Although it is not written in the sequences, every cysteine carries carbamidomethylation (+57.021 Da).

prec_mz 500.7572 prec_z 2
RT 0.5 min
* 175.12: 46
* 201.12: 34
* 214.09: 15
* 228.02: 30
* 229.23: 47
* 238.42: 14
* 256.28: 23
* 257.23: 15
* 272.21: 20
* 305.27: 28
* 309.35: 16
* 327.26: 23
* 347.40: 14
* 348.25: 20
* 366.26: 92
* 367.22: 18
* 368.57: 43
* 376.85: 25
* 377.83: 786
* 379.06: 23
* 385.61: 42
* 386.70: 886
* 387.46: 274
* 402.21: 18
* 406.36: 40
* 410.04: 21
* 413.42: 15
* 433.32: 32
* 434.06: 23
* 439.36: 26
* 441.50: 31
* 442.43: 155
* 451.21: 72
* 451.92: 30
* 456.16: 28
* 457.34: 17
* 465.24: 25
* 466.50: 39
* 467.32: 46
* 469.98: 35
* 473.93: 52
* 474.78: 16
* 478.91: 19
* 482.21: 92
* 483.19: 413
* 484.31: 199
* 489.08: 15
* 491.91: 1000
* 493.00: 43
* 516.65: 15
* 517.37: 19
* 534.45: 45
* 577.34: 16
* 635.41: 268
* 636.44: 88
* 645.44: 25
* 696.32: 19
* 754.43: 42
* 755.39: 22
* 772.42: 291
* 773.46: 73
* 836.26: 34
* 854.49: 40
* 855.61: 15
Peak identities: y3 +GTK at 305.27 | y4 +T at 406.36 | y5 +Q at 534.45 | y6 +T at 635.41 | y7 +H at 772.42 | y7²⁺ at 386.70 | b2 +VE at 229.23 | b3 +H at 366.26 | b4 +T at 467.32 | b8 at 854.49 | y7-H2O at 754.43 | y8-H2O²⁺ at 442.43 | b3-H2O at 348.25 | a2 at 201.12 | a4 at 439.36 | parent-H2O²⁺ at 491.91 | b3 M+1 at 367.22 | y6 M+1 at 636.44 | y7 M+1 at 773.46 | b8 M+1 at 855.61
Possible peptides:
* VEHTQTGTK (99%)
Chemical formula: C41H69N13O16 | Theoretical neutral mass: 999.4985 Da | Explained intensity: 54% | Cleavages seen: 6 of 8 | Taxon: Mus musculus | Residues whose order the peaks leave open: V1-E2, G7-T8

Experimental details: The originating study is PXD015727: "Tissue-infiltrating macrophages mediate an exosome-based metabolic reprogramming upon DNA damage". Sample source (organism): Mus musculus. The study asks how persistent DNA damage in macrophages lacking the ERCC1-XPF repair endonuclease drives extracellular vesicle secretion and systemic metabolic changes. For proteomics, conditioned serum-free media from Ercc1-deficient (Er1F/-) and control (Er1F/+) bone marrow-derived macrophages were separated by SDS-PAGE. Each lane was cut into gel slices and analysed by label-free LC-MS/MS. Sample conditions: run type: fraction series; material: bone marrow-derived macrophage conditioned medium; medium: serum-free medium; time: 24 hours culture; extract: SDS-PAGE gel slices, in-gel trypsin digest. The proteins had been digested by trypsin. The instrument in this experiment was LTQ Orbitrap. Low-resolution MS/MS; allow 0.5 m/z on fragment masses.